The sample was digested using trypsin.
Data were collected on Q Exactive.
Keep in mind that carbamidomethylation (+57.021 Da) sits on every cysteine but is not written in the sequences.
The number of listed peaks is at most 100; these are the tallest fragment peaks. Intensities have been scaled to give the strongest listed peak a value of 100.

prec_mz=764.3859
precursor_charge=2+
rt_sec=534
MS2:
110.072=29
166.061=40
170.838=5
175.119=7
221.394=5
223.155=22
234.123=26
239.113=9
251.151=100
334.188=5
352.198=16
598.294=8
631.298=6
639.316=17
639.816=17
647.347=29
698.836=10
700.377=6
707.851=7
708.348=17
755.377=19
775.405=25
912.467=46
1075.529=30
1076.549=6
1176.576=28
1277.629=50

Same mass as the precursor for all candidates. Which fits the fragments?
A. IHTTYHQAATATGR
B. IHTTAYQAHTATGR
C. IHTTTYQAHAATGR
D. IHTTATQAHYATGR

It is A, IHTTYHQAATATGR. Count of matched b and y ions: 12 for A, 9 for B, 9 for C and 9 for D.

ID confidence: 99%
Ions assigned: imm H (110.072), y1 (175.119), a2 (223.155), int HT (239.113), b2 (251.151), b3-18 (334.188), b3 (352.198), b11^2 (598.294), y12^2 (639.316), b12-18^2 (639.816), y7 (647.347), y13-18^2 (698.836), y13^2 (707.851), p-18^2 (755.377), y8 (775.405), y9 (912.467), y10 (1075.529), y11 (1176.576), y12 (1277.629)